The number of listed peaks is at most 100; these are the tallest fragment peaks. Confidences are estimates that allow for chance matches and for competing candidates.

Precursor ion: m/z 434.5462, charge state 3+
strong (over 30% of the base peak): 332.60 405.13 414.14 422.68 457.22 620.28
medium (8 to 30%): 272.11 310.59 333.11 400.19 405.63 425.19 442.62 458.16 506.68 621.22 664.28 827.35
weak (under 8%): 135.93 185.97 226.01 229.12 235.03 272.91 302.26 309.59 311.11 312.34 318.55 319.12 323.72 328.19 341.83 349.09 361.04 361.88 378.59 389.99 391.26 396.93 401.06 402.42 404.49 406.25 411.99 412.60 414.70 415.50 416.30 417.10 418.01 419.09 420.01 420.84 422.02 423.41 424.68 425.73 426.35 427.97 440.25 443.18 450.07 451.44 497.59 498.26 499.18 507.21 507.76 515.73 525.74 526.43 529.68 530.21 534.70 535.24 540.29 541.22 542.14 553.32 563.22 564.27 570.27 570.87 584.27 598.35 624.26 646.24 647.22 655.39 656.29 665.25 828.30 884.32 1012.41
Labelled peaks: 272.11 y2, 400.19 y3, 457.22 y4, 229.12 y4^2, 620.28 y5, 310.59 y5^2, 529.68 y9^2, 341.83 b6^2, 423.41 b7^2, 563.22 b5-18, 664.28 b6-18, 332.60 b6-18^2, 827.35 b7-18, 414.14 b7-18^2, 442.62 b8-18^2, 506.68 b9-18^2, 135.93 Y immonium, 401.06 y3 M+1, 458.16 y4 M+1, 564.27 b5-18 M+1, 621.22 y5 M+1, 665.25 b6-18 M+1, 828.30 b7-18 M+1
First choice: ENSHLTYGQPR
Conf.: 99%
PTMs: none
Calculated mass: 1300.6160 Da
Share of listed intensity explained: 51%
Cleavages seen: 5 of 10
Measured neutral mass: 1300.617 Da
Order not fixed by the main ion series: E1-N2, S3-T6, P10-R11

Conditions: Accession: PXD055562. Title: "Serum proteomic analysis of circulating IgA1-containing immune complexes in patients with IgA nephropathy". The sample: organism: Homo sapiens; material: blood serum; extract: polymeric IgA1 fraction. The proteins were cleaved with trypsin. Tandem mass spectra were obtained on LTQ Orbitrap Velos. Fragment tolerance: 0.5 m/z.